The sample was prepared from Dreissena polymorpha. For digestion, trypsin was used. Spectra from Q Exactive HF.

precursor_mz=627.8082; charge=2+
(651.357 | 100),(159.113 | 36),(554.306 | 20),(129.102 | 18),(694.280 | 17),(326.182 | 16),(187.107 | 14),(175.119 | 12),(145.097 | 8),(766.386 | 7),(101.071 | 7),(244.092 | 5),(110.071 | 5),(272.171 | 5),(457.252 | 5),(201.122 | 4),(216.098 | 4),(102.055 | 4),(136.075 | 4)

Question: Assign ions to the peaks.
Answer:
| m/z | ion |
|---|---|
| 175.119 | y_1 +R |
| 272.171 | y_2 +P |
| 457.252 | y_5 +GGA |
| 554.306 | y_6 +P |
| 651.357 | y_7 +P |
| 326.182 | y_7++ |
| 766.386 | y_8 +D |
| 187.107 | b_2 +SV |
| 159.113 | a_2 |
| 216.098 | internal SQ |
| 244.092 | internal QD |
| 101.071 | immonium Q |

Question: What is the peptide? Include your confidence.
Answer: SVSSQDPPGGAPR (99%)

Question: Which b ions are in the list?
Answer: b2.

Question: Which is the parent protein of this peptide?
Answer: ENPP1-3/EXOG-like endonuclease/phosphodiesterase domain-containing protein (DPMN_104842, A0A9D4HG39), residues 1984 to 1996.

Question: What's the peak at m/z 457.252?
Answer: At m/z 457.252: y_5, corresponding to the last 5 residues (GGAPR), charge 1+.

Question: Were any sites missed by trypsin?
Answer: No.